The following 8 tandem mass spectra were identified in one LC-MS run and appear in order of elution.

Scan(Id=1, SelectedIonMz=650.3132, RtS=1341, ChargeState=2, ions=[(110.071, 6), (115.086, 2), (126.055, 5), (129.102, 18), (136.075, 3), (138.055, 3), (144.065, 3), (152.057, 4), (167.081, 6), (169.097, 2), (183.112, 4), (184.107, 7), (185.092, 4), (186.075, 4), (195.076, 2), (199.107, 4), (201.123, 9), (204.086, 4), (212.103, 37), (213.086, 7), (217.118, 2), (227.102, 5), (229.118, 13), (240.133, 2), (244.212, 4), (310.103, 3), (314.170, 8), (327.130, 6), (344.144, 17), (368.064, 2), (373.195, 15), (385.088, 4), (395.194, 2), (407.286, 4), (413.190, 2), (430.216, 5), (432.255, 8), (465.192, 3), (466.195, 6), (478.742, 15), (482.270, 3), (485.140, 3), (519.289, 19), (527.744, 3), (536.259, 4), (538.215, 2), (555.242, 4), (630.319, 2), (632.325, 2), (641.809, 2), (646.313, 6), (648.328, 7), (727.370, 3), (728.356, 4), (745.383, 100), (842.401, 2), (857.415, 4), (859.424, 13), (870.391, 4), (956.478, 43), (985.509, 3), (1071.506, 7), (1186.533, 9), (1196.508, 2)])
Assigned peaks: y(4) = 432.255, y(5) = 519.289, y(6) = 648.328, y(7) = 745.383, y(7)²⁺ = 373.195, y(8) = 859.424, y(8)²⁺ = 430.216, y(9) = 956.478, y(9)²⁺ = 478.742, y(10) = 1071.506, y(10)²⁺ = 536.259, y(11) = 1186.533, b(2) = 229.118, b(3) = 344.144, b(5) = 555.242, y(6)-H2O = 630.319, y(7)-H2O = 727.370, y(7)-NH3 = 728.356, y(8)-NH3 = 842.401, y(10)-NH3²⁺ = 527.744, b(5)-NH3 = 538.215, a(2) = 201.123, PN-CO internal = 184.107, DP-CO internal = 185.092, PE-CO internal = 199.107, PN internal = 212.103, DP internal = 213.086, PE internal = 227.102, DPN internal = 327.130
Plausible peptides:
* IDDPNPESGTRV | 99%
Molecular formula: C53H86N16O22 | Monoisotopic mass: 1298.6103 Da | Precursor mass error: +1.2 ppm

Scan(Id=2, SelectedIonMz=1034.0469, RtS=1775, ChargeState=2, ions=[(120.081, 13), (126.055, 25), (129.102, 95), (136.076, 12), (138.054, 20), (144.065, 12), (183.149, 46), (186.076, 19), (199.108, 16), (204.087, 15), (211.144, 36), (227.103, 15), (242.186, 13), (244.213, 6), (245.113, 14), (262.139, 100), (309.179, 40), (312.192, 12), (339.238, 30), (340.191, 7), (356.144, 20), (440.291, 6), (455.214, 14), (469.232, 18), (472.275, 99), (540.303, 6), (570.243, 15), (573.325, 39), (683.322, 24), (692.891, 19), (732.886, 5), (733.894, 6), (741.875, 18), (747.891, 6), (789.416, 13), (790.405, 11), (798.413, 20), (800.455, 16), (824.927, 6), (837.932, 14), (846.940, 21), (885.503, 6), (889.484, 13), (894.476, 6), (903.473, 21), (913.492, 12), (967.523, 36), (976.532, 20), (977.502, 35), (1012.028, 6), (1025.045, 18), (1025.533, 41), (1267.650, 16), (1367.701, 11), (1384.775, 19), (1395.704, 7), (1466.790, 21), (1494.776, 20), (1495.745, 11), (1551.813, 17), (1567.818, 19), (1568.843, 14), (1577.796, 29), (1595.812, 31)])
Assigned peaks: y(2) = 262.139, y(4) = 472.275, y(5) = 573.325, y(8) = 800.455, y(12) = 1384.775, y(12)²⁺ = 692.891, y(17)²⁺ = 977.502, b(2) = 211.144, b(3) = 340.191, b(4) = 469.232, b(6) = 683.322, b(10) = 1267.650, b(12) = 1395.704, b(13) = 1494.776, b(13)²⁺ = 747.891, b(14) = 1595.812, b(14)²⁺ = 798.413, b(15)²⁺ = 846.940, b(16)²⁺ = 903.473, b(17)²⁺ = 967.523, y(2)-NH3 = 245.113, y(13)-NH3²⁺ = 741.875, b(14)-H2O = 1577.796, b(14)-H2O²⁺ = 789.416, b(15)-H2O²⁺ = 837.932, b(16)-H2O²⁺ = 894.476, a(2) = 183.149, a(3) = 312.192, a(12) = 1367.701, a(14) = 1567.818, p-H2O²⁺ = 1025.045, p-NH3²⁺ = 1025.533, TP internal = 199.108, PE internal = 227.103, IK internal = 242.186, PIK internal = 339.238, PEE internal = 356.144, PEEV internal = 455.214, PEEVD internal = 570.243
Plausible peptides:
* LPEEVDWRNKGAVTPIKD | 99%
Molecular formula: C92H147N25O29 | Monoisotopic mass: 2066.0797 Da | Precursor mass error: -0.2 ppm

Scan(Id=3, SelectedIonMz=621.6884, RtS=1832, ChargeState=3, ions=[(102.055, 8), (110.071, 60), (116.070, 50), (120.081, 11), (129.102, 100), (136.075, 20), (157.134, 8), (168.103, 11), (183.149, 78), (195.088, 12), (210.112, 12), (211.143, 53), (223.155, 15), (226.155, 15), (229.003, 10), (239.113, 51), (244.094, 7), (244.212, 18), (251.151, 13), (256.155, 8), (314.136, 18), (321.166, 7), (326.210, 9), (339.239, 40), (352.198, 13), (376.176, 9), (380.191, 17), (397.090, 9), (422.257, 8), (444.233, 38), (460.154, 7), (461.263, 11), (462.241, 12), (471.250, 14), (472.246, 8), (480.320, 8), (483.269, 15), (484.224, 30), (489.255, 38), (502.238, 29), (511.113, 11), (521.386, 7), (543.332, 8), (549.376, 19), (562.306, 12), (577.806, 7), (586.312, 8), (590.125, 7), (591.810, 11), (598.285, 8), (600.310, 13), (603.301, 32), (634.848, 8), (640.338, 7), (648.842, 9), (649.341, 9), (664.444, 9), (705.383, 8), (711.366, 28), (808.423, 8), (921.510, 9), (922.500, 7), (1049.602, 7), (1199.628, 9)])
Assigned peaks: y(1) = 116.070, y(3) = 326.210, y(6) = 664.444, b(2) = 239.113, b(3) = 376.176, b(4) = 489.255, b(5) = 586.312, b(10) = 1199.628, b(10)²⁺ = 600.310, b(11)²⁺ = 648.842, b(12)²⁺ = 705.383, y(2)-H2O = 211.143, b(4)-H2O = 471.250, b(10)-NH3²⁺ = 591.810, a(4) = 461.263, IPK internal = 339.239, THI internal = 352.198, PIKPI internal = 549.376, PKENE internal = 598.285, PKENEL internal = 711.366, immonium E = 102.055, immonium H = 110.071, b(11)²⁺ iso1 = 649.341
Plausible peptides:
* HTHIPKENELPIKPIP | 99%
Molecular formula: C86H139N23O23 | Monoisotopic mass: 1862.0414 Da | Precursor mass error: +1.0 ppm

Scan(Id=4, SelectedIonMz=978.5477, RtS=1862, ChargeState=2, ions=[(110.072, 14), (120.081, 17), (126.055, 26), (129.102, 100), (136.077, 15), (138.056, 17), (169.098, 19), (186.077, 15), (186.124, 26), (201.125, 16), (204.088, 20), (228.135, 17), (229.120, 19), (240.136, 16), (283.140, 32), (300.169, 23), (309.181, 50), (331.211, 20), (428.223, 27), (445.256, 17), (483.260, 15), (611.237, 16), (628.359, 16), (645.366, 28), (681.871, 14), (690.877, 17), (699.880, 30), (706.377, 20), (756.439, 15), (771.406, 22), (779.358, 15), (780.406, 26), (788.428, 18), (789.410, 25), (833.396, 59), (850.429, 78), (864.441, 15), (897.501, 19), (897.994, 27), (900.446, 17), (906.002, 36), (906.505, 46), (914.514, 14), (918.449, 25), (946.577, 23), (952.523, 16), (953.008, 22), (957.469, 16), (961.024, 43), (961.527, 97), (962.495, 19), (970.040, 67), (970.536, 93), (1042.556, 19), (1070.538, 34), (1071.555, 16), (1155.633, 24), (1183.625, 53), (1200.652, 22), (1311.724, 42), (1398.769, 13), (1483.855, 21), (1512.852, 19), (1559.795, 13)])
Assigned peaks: y(3) = 331.211, y(4) = 445.256, y(6) = 645.366, y(17)²⁺ = 914.514, b(3) = 228.135, b(9) = 900.446, b(10) = 957.469, b(11) = 1070.538, b(12) = 1183.625, b(13) = 1311.724, b(14) = 1398.769, b(14)²⁺ = 699.880, b(18)²⁺ = 906.002, y(4)-NH3 = 428.223, y(7)-NH3 = 756.439, b(14)-H2O²⁺ = 690.877, b(18)-NH3²⁺ = 897.501, a(11) = 1042.556, a(12) = 1155.633, p-NH3²⁺ = 970.040, NGK internal = 300.169, b(18)²⁺ iso1 = 906.505, p-NH3²⁺ iso1 = 970.536
Plausible peptides:
* AGVEAMARNGLLKSINGKQ-(-0.98) | 99%
Molecular formula: C82H146N28O25S | Monoisotopic mass: 1955.0735 Da | Precursor mass error: +3.8 ppm

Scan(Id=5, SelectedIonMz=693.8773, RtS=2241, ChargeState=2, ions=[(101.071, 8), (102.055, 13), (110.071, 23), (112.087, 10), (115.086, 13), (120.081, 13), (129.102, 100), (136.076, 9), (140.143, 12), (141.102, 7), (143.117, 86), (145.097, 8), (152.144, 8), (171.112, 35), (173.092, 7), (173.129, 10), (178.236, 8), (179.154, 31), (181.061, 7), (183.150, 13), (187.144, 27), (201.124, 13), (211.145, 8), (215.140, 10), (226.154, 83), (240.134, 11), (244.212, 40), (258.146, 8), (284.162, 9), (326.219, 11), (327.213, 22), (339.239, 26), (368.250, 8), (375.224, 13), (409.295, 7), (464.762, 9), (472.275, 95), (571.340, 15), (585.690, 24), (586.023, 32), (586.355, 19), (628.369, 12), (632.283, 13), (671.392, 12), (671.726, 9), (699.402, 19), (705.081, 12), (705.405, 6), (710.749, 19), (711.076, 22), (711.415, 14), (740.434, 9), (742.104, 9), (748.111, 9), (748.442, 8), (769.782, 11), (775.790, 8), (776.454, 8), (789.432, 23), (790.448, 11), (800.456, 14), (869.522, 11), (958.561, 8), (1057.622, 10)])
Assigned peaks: y(3) = 375.224, y(4) = 472.275, y(5) = 571.340, y(6) = 628.369, y(7) = 699.402, y(8) = 800.456, b(2) = 171.112, a(2) = 143.117, PKL internal = 339.239, immonium E = 102.055
Plausible peptides:
* GIESSITAGVPKLD | 98%
Molecular formula: C60H103N15O22 | Monoisotopic mass: 1385.7402 Da | Precursor mass error: -0.1 ppm

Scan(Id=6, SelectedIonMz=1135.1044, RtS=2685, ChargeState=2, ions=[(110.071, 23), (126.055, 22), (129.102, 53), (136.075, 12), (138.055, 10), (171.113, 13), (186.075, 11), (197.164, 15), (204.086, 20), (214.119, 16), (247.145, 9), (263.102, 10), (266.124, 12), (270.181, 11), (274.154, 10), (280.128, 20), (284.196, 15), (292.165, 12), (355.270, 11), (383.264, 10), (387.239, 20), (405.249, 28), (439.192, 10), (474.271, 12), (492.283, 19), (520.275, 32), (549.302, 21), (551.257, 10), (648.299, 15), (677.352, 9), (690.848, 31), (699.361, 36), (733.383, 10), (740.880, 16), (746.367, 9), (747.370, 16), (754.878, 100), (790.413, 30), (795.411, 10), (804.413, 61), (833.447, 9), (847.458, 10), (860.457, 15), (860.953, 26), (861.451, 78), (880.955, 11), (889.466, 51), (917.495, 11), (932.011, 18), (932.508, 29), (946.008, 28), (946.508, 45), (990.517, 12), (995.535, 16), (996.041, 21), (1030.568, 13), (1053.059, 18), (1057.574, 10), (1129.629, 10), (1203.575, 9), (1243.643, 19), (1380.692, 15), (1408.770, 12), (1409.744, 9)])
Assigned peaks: y(2) = 280.128, y(13) = 1408.770, b(2) = 292.165, b(3) = 405.249, b(4) = 492.283, b(5) = 549.302, b(7) = 733.383, b(8) = 790.413, b(9) = 861.451, b(11) = 1057.574, b(13) = 1243.643, b(14) = 1380.692, b(14)²⁺ = 690.848, b(15)²⁺ = 754.878, b(16)²⁺ = 804.413, b(17)²⁺ = 860.953, b(18)²⁺ = 889.466, b(19)²⁺ = 946.008, b(20)²⁺ = 995.535, y(2)-NH3 = 263.102, b(2)-H2O = 274.154, b(3)-H2O = 387.239, b(4)-H2O = 474.271, b(11)-H2O²⁺ = 520.275, b(15)-NH3²⁺ = 746.367, b(16)-H2O²⁺ = 795.411, b(18)-NH3²⁺ = 880.955, a(9) = 833.447, LG internal = 171.113, VN internal = 214.119, HQ internal = 266.124, VLG internal = 270.181, LGL internal = 284.196, VLGL internal = 383.264, immonium H = 110.071, immonium Y = 136.075, b(19)²⁺ iso1 = 946.508, b(20)²⁺ iso1 = 996.041
Plausible peptides:
* KYLSGPSGAPVGEHQVLGLVNF | 99%
Molecular formula: C104H161N27O30 | Monoisotopic mass: 2268.1903 Da | Precursor mass error: +1.8 ppm

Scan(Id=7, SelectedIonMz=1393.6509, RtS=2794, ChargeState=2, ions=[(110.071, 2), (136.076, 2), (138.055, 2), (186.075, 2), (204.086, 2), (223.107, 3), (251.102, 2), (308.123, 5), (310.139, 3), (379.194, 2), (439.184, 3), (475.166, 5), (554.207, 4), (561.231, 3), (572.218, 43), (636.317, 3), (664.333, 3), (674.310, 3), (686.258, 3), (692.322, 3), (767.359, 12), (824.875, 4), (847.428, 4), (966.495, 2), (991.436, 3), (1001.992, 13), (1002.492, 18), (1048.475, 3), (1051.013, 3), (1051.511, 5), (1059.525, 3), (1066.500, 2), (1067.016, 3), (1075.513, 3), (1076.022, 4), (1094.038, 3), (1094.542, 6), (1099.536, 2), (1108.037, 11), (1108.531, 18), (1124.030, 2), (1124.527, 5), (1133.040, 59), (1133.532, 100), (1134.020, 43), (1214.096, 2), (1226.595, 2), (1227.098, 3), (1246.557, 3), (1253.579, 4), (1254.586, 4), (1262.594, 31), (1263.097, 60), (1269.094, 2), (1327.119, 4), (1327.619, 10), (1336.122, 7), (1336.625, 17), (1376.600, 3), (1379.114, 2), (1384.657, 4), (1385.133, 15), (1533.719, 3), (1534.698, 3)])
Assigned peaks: y(4) = 475.166, y(5) = 572.218, y(6) = 686.258, y(10) = 1246.557, y(12) = 1533.719, y(12)²⁺ = 767.359, y(13)²⁺ = 824.875, y(16)²⁺ = 991.436, y(19)²⁺ = 1133.040, b(2) = 251.102, b(3) = 308.123, b(7) = 692.322, b(12) = 1253.579, b(18)²⁺ = 1051.013, b(19)²⁺ = 1108.037, b(22)²⁺ = 1262.594, b(23)²⁺ = 1327.119, y(5)-H2O = 554.207, y(19)-H2O²⁺ = 1124.030, y(19)-NH3²⁺ = 1124.527, b(6)-H2O = 561.231, b(7)-H2O = 674.310, b(19)-NH3²⁺ = 1099.536, a(2) = 223.107, a(7) = 664.333, p-NH3²⁺ = 1385.133, PPD internal = 310.139, PPDE internal = 439.184, immonium Y = 136.076, b(18)²⁺ iso1 = 1051.511, b(19)²⁺ iso1 = 1108.531, y(19)²⁺ iso1 = 1133.532, b(12) iso1 = 1254.586, b(22)²⁺ iso1 = 1263.097, b(23)²⁺ iso1 = 1327.619
Plausible peptides:
* SYGVDGLIFGEDMRRYLQNPPDED | 90%
Molecular formula: C121H180N32O42S | Monoisotopic mass: 2785.2654 Da | Precursor mass error: +7.9 ppm

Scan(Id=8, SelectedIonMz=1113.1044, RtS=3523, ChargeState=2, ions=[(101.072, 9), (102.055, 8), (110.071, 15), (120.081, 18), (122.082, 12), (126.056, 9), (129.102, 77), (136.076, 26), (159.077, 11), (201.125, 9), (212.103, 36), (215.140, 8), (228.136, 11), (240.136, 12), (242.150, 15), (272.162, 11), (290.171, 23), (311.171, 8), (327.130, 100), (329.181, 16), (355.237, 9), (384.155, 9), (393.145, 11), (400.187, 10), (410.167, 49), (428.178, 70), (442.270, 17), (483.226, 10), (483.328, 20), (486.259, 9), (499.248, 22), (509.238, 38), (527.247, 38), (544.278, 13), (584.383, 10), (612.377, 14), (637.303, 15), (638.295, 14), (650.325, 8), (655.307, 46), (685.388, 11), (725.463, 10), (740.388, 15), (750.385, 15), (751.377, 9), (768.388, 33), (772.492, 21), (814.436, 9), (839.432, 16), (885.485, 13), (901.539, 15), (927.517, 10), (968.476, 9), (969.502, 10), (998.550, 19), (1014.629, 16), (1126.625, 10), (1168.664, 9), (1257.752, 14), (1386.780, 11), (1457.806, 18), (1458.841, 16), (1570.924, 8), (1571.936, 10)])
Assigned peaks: y(3) = 290.171, y(8) = 772.492, y(9) = 901.539, y(10) = 1014.629, y(13) = 1257.752, y(14) = 1386.780, y(15) = 1457.806, y(16) = 1570.924, b(2) = 212.103, b(3) = 327.130, b(4) = 428.178, b(5) = 527.247, b(6) = 655.307, b(7) = 768.388, b(8) = 839.432, b(9) = 968.476, y(3)-H2O = 272.162, y(5)-H2O = 442.270, y(14)-NH3²⁺ = 685.388, y(20)-H2O²⁺ = 998.550, b(4)-H2O = 410.167, b(5)-H2O = 509.238, b(6)-H2O = 637.303, b(7)-H2O = 750.385, a(5) = 499.248, TG internal = 159.077, TV internal = 201.125, LT internal = 215.140, VQ internal = 228.136, QL internal = 242.150, TVQ-H2O internal = 311.171, TVQ internal = 329.181, ALGL internal = 355.237, immonium Q = 101.072, immonium E = 102.055, y(16) iso1 = 1571.936
Plausible peptides:
* PNDTVQLAEGSVLEKALGLTGL | 99%
Molecular formula: C97H165N25O34 | Monoisotopic mass: 2224.1951 Da | Precursor mass error: -0.4 ppm

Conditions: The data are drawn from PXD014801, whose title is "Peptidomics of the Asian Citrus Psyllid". The sample originates from Diaphorina citri. Was there a digestion step? No, the peptides were measured without protease treatment. Analysis was carried out on Orbitrap Fusion Lumos.